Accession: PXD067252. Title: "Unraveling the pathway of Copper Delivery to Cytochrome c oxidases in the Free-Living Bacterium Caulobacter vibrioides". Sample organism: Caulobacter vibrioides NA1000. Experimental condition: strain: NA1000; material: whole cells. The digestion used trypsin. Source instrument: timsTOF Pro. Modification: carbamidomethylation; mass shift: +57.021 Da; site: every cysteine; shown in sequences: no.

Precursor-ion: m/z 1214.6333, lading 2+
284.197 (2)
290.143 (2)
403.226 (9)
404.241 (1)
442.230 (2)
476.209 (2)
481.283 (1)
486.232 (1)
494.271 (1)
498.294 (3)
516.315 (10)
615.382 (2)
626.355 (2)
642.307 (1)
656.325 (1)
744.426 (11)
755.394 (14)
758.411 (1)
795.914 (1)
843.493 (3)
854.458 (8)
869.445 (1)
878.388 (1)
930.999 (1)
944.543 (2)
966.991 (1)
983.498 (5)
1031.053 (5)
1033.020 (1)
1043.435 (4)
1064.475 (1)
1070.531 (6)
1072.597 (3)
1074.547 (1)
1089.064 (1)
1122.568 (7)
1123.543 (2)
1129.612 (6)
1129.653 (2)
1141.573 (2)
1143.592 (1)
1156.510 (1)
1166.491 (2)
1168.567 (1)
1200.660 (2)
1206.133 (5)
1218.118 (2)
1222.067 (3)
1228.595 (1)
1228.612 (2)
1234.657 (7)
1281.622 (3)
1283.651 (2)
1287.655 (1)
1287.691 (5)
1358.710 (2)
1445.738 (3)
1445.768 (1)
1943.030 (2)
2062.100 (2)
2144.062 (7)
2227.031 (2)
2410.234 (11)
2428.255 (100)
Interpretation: AIVVDGAEVESASAGQTVEVLLDR 99%
Modifications: none; Monoisotopic mass: 2427.2493 Da; Precursor mass error: +1.1 ppm; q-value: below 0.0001; Source protein: Alanine--tRNA ligase (alaS, Q9A5C1); Position in protein: 471-494
Assigned peaks:
284.197 (2) <b3+>
290.143 (2) <y2+>
403.226 (9) <y3+>
404.241 (1) <unknown>
442.230 (2) <unknown>
476.209 (2) <unknown>
481.283 (1) <unknown>
486.232 (1) <unknown>
494.271 (1) <unknown>
498.294 (3) <b5+>
516.315 (10) <y4+>
615.382 (2) <y5+>
626.355 (2) <b7+>
642.307 (1) <unknown>
656.325 (1) <unknown>
744.426 (11) <y6+>
755.394 (14) <b8+>
758.411 (1) <unknown>
795.914 (1) <unknown>
843.493 (3) <y7+>
854.458 (8) <b9+>
869.445 (1) <unknown>
878.388 (1) <unknown>
930.999 (1) <unknown>
944.543 (2) <y8+>
966.991 (1) <unknown>
983.498 (5) <b10+>
1031.053 (5) <unknown>
1033.020 (1) <unknown>
1043.435 (4) <unknown>
1064.475 (1) <unknown>
1070.531 (6) <b11+>
1072.597 (3) <y9+>
1074.547 (1) <unknown>
1089.064 (1) <unknown>
1122.568 (7) <y22++>
1123.543 (2) <b12-H2O+>
1129.612 (6) <y10+>
1129.653 (2) <unknown>
1141.573 (2) <b12+>
1143.592 (1) <unknown>
1156.510 (1) <unknown>
1166.491 (2) <unknown>
1168.567 (1) <unknown>
1200.660 (2) <y11+>
1206.133 (5) <prec-NH3++>
1218.118 (2) <unknown>
1222.067 (3) <unknown>
1228.595 (1) <unknown>
1228.612 (2) <b13+>
1234.657 (7) <unknown>
1281.622 (3) <b14-H2O+>
1283.651 (2) <unknown>
1287.655 (1) <unknown>
1287.691 (5) <y12+>
1358.710 (2) <y13+>
1445.738 (3) <unknown>
1445.768 (1) <y14+>
1943.030 (2) <unknown>
2062.100 (2) <unknown>
2144.062 (7) <unknown>
2227.031 (2) <unknown>
2410.234 (11) <unknown>
2428.255 (100) <prec+>